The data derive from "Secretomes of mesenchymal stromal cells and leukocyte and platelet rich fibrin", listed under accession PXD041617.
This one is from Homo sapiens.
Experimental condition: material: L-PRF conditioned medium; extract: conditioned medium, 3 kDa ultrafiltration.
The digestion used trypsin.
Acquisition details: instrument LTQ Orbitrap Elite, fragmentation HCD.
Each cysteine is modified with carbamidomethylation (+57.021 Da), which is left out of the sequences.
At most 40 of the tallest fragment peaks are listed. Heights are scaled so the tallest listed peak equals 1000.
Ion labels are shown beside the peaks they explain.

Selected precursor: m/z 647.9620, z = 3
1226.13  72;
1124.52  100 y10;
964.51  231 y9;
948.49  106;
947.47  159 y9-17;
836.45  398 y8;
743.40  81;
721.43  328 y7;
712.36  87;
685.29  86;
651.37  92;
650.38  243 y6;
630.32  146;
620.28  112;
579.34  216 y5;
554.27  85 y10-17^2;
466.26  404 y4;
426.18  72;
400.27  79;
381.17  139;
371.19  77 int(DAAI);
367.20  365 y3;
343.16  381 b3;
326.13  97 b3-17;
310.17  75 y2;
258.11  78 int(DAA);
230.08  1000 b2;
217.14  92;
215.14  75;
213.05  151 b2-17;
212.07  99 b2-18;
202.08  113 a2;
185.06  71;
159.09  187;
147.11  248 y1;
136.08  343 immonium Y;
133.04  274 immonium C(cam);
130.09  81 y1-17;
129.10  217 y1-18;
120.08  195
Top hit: DNLMADGTCQDAAIVGYK 99%
Calculated monoisotopic mass: 1940.8608 Da | Cleavages seen: 12 of 17 | Organism: Homo sapiens | Termini: one end was not made by the enzyme